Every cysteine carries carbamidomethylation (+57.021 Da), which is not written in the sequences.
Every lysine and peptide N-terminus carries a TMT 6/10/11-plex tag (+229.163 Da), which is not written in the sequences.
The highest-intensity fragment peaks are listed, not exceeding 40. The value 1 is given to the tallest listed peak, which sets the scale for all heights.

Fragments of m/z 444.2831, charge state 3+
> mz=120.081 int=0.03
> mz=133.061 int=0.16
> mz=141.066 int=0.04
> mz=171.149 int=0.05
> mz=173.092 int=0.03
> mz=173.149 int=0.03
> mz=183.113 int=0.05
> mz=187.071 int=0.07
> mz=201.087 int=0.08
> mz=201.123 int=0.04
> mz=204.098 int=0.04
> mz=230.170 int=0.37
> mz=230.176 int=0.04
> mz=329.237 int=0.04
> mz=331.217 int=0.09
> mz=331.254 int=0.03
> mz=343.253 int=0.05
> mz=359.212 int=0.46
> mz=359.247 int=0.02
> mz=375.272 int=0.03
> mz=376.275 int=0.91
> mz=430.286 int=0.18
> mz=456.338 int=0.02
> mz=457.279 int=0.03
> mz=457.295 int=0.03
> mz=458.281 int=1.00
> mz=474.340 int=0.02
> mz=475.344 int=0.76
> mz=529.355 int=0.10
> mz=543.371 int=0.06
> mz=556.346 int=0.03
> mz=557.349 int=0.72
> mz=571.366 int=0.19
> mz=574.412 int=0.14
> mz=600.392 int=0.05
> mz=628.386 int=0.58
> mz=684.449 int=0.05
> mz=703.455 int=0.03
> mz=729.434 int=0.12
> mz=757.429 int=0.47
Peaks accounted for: 376.275 is y1 +K; 475.344 is y2 +V; 574.412 is y3 +V; 703.455 is y4 +E; 359.212 is b1 +E; 458.281 is b2 +V; 557.349 is b3 +V; 628.386 is b4 +A; 757.429 is b5 +E; 359.247 is y1-NH3; 331.217 is a1; 430.286 is a2; 529.355 is a3; 600.392 is a4; 729.434 is a5; 173.092 is int AE-CO; 201.087 is int AE; 230.170 is whole tag
Best candidate: EVVAEVVK
Match confidence: very high, 99%
Lower-ranked matches: none found
Calculated mass: 1329.8273 Da; Precursor error: +0.1 ppm; Explained intensity: 84%; Backbone bonds with an ion: 7 of 7; Order not fixed by the main ion series: none

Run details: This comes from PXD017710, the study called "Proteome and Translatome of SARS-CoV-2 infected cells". Origin (species): Homo sapiens. The sample was digested using trypsin. Acquired on Q Exactive HF with HCD.